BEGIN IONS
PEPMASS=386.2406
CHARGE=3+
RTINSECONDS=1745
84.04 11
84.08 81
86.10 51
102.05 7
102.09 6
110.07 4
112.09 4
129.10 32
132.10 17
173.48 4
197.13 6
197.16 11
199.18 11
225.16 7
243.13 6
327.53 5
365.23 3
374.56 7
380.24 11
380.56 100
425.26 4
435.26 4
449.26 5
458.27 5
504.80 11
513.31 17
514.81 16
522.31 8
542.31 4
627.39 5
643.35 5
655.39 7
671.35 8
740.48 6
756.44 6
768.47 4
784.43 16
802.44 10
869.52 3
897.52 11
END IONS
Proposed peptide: LKQERLEKI, 0.70; alternatively KILKEQERL, 0.20
Neutral mass: 1155.700 Da
Peaks accounted for (best match):
  380.56 precursor-NH3 3+
  84.08 imm(K-NH3)
  86.10 imm(L/I)
  132.10 y1
  513.31 b8 2+
  84.04 imm(E-H2O)
  380.24 precursor-H2O 3+
  504.80 b8-NH3 2+
  897.52 b7
  522.31 y8 2+
  225.16 b2-NH3
  655.39 b5
  102.05 imm(E)
  740.48 a6
  243.13 int. LE
  458.27 y7 2+
  449.26 b7 2+
  627.39 a5
  768.47 b6
  542.31 int. KQER
  112.09 imm(R-NH3)
  869.52 a7

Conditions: Taxonomy: Homo sapiens. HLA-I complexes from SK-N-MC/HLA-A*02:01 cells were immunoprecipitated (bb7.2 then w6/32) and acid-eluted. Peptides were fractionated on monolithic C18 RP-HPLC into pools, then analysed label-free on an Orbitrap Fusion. Sample conditions: run type: fraction series; strain: SK-N-MC expressing HLA-A*02:01; material: cells; health: Ewing sarcoma; treatment: interferon gamma; dose: 100 IU/mL; time: 24 h; extract: HLA class I peptides (bb7.2 immunoprecipitation); fraction: 3. The experiment did not involve protease digestion of the sample. Acquired on Orbitrap Fusion with HCD.